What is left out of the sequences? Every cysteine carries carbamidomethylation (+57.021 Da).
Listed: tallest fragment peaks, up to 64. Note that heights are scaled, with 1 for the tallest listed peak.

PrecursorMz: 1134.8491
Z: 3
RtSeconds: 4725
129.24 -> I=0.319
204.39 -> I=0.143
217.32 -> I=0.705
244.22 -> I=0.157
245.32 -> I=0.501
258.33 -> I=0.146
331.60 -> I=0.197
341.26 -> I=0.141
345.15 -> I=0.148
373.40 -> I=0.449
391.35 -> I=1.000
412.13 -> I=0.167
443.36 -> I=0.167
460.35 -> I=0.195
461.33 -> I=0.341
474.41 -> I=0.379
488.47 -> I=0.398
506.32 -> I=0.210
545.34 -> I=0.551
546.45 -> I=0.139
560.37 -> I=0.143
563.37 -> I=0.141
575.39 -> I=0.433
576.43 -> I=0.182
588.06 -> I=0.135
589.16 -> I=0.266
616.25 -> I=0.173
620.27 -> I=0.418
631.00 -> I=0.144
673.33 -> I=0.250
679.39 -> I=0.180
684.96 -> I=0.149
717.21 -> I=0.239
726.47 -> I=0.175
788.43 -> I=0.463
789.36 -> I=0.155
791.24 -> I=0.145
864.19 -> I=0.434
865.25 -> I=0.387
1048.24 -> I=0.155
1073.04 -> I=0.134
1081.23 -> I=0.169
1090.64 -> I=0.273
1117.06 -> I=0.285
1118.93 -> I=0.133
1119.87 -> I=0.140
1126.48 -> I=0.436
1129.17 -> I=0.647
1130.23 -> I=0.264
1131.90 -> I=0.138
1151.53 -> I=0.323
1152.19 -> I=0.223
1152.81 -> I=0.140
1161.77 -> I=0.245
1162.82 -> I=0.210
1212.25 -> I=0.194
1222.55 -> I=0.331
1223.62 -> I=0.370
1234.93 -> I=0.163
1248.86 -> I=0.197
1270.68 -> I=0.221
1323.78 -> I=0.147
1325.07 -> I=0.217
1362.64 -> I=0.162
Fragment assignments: {"y3 +PFK": 391.35, "y4 +D": 506.32, "y5 +G": 563.37, "y6 +G": 620.27, "y8 +PF": 864.19, "y11 +ATD": 1151.53, "y12 +A": 1222.55, "y13 +T": 1323.78, "y14²⁺ +Q": 726.47, "b3 +GAD": 244.22, "b4 +P": 341.26, "b6 +FK": 616.25, "b7 +G": 673.33, "b8 +D": 788.43, "b9²⁺ +P": 443.36, "b13": 1362.64, "b20²⁺": 1090.64, "b21²⁺ +A": 1126.48, "b22²⁺ +A": 1161.77, "b23²⁺ +T": 1212.25, "b21-H2O²⁺": 1117.06, "b2 or y1-H2O": 129.24, "b8 M+1": 789.36}
Interpretation: GADPFKGDPFQSDPFSEQQTAATDPFGGDPFK selected as M+1
Certainty: 85%
Alternatives: anything else (15%)
Mods: none
Molecular formula: C153H213N37O52
Monoisotopic mass: 3400.5160 Da
Share of listed intensity explained: 39%
Protein: Epidermal growth factor receptor substrate 15-like 1 (Eps15l1, Q60902)
Species: Mus musculus
Precursor neutral mass: 3401.525 Da (M+1 peak)
Order not shown by the fragments: G1-D3, F5-K6, F10-D13, P14-Q18, P25-F26, P30-K32

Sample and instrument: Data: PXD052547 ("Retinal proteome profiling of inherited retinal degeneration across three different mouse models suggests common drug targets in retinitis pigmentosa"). The sample was prepared from Mus musculus. Sample details: material: retina; genotype: RhoP23H/WT heterozygous; health: retinitis pigmentosa model (autosomal dominant). Enzyme used for proteolysis: trypsin. The fragmentation method was HCD, and the measurements were made on Orbitrap Fusion Lumos. Fragments were measured at unit resolution, so match them within 0.5 m/z.